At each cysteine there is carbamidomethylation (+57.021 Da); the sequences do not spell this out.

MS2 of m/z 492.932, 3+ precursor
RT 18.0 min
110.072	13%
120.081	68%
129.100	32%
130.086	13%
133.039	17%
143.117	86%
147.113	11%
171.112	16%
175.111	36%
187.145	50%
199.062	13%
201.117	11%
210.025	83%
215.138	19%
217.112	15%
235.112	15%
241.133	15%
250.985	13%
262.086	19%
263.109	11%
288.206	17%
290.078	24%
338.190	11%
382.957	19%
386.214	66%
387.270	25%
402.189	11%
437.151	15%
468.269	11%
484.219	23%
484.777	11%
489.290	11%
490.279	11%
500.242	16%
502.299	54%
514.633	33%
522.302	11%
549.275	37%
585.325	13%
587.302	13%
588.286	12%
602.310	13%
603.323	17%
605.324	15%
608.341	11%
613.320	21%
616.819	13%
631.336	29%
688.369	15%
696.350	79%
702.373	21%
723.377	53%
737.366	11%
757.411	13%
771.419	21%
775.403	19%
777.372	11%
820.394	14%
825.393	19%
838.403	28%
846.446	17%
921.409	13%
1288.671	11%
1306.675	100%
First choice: GITRPYSAEDVIR (0.99)
Modified residues: none
Formula: C64H105N19O21
Calculated mass: 1475.7732 Da
Cleavages seen: 8 of 12
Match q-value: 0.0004
Annotated peaks: 143.117 = a2; 171.112 = b2; 288.206 = y2; 387.270 = y3; 502.299 = y4; 603.323 = y10(2+); 613.320 = y5-H2O; 631.336 = y5; 688.369 = b6; 702.373 = y6; 757.411 = b7-H2O; 775.403 = b7; 846.446 = b8; 1288.671 = y11-H2O; 1306.675 = y11

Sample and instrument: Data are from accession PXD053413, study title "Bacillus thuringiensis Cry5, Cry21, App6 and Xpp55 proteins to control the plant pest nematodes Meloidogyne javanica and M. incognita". Sampled organism(s): Bacillus thuringiensis. Peptides were produced with trypsin as the protease. The peptides were measured on TripleTOF 6600.